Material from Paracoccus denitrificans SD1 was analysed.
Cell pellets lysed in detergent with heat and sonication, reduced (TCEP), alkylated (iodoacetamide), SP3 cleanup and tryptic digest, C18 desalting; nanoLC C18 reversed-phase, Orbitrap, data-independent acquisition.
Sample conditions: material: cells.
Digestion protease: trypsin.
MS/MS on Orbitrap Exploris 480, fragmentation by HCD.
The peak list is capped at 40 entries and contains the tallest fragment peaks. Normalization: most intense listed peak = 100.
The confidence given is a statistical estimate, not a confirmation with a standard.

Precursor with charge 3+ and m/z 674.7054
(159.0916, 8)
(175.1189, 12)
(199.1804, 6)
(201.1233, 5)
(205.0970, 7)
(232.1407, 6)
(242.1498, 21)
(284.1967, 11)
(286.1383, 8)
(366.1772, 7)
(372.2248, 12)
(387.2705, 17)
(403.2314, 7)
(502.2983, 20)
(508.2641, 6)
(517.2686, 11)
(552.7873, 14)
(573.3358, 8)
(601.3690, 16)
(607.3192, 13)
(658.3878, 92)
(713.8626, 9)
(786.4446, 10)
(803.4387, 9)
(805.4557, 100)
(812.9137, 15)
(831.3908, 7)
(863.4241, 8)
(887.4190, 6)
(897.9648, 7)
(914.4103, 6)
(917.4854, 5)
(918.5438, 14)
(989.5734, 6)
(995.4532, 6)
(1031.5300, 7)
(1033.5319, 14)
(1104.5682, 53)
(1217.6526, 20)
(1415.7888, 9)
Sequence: LQVEHPVTEAIFGVDLVR
ID confidence: 0.99
Theoretical neutral mass: 2021.0946 Da | Precursor mass error: -0.1 ppm | Explained intensity: 77% | Bond coverage: 11 of 17 | Protein: Biotin carboxylase (Pden_1271, A1B1I2) | Observed mass: 2021.094 Da
Peak labels: 175.1189 is y_1+; 201.1233 is int(VT); 205.0970 is int(FG); 242.1498 is b_2+; 366.1772 is int(VEH); 387.2705 is y_3+; 403.2314 is y_7++; 502.2983 is y_4+; 508.2641 is b_9-H2O++; 517.2686 is b_9++; 552.7873 is b_10++; 601.3690 is y_5+; 607.3192 is b_5+; 658.3878 is y_6+; 803.4387 is b_7+; 805.4557 is y_7+; 918.5438 is y_8+; 989.5734 is y_9+; 1033.5319 is b_9+; 1104.5682 is b_10+; 1217.6526 is b_11+; 1415.7888 is y_13+